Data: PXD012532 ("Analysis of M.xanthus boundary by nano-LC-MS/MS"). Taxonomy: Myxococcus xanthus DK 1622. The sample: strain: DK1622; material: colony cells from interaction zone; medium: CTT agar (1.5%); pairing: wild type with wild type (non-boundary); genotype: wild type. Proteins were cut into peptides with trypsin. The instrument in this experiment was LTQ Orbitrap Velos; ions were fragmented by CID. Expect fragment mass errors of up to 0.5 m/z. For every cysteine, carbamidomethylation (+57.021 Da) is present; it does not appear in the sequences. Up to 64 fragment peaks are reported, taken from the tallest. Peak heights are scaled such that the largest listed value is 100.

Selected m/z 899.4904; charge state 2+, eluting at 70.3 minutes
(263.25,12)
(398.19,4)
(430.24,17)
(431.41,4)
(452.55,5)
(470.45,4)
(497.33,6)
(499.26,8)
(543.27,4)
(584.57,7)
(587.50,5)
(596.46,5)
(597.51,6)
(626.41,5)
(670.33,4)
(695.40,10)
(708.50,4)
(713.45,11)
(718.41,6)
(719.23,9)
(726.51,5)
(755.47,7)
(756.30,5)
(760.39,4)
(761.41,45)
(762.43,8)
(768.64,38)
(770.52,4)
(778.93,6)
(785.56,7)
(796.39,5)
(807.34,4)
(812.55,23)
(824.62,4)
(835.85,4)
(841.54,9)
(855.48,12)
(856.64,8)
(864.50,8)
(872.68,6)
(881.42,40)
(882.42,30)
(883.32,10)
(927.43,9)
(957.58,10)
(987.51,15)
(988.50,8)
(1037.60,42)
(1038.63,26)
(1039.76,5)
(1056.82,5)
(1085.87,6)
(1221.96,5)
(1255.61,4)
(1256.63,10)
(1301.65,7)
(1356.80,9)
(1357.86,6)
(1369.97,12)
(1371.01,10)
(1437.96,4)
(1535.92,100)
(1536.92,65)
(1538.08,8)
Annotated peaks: y2 = 263.25, y7 = 761.41, y9 = 957.58, y10²⁺ = 543.27, y12 = 1301.65, b5 = 398.19, b6 = 497.33, b8 = 713.45, b9 = 841.54, b11 = 1037.60, b15²⁺ = 719.23, b16 = 1535.92, b16²⁺ = 768.64, b8-H2O = 695.40, b9-NH3 = 824.62, y7+i = 762.43, b11+i = 1038.63, b16+i = 1536.92
Best candidate: GAVAVVSEKPVPSSQVPF (very strong)
Mods: none
Chemical formula: C82H132N20O25
Monoisotopic mass: 1796.9672 Da
Mass error: -0.6 ppm
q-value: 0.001
From protein: UDP-N-acetylmuramoyl-L-alanyl-D-glutamate--2,6-diaminopimelate ligase (murE, Q1D0S5)
Location: 61-78
Peptide ends: one end was not made by the enzyme